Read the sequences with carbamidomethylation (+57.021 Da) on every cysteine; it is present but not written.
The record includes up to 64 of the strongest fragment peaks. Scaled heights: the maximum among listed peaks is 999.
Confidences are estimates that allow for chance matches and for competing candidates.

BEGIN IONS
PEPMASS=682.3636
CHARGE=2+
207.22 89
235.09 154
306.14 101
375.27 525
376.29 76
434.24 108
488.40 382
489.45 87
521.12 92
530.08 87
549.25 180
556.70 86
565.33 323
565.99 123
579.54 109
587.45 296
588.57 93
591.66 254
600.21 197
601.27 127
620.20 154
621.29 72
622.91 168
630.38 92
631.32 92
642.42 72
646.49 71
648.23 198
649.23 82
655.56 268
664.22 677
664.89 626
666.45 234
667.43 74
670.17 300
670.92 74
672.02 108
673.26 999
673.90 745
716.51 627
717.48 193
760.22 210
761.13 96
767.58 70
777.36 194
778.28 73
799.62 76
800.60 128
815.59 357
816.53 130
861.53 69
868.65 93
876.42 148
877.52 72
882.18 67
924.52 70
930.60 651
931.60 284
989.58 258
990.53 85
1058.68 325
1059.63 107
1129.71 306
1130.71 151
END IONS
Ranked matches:
- YAAQDVEVLSLR (confidence 0.99)
Modified residues: none
Monoisotopic mass: 1362.7143 Da
Precursor error: -1.2 ppm
Bond coverage: 8 of 11
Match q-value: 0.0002
Order taken from the database: Y1-A2, S10-R12
Ion assignments: 375.27 [y3] | 488.40 [y4] | 587.45 [y5] | 716.51 [y6] | 815.59 [y7] | 930.60 [y8] | 1058.68 [y9] | 530.08 [y9++] | 1129.71 [y10] | 565.33 [y10++] | 235.09 [b2] | 306.14 [b3] | 434.24 [b4] | 549.25 [b5] | 648.23 [b6] | 777.36 [b7] | 876.42 [b8] | 989.58 [b9] | 630.38 [b6-H2O] | 631.32 [b6-NH3] | 207.22 [a2] | 673.26 [parent-H2O++] | 376.29 [y3 isotope] | 489.45 [y4 isotope] | 588.57 [y5 isotope] | 649.23 [b6 isotope] | 717.48 [y6 isotope] | 778.28 [b7 isotope] | 816.53 [y7 isotope] | 877.52 [b8 isotope] | 931.60 [y8 isotope] | 990.53 [b9 isotope] | 1059.63 [y9 isotope] | 1130.71 [y10 isotope]

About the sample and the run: Derived from Chlamydomonas reinhardtii. Native lysis (liquid N2 grinding, freeze-thaw, NP40 buffer, sonication) or CelLytic PN nuclear extraction; SEC (BioSep-SEC-s4000) or mixed-bed ion exchange (PolyWAX-PolyWAX-PolyCAT); trypsin digestion (SP3 or in solution); C18 desalting; 75 min topspeed CID LC-MS/MS on Orbitrap Fusion or Fusion Lumos. Proteins were subjected to digestion with trypsin. Fragment m/z values are accurate only to about 0.5.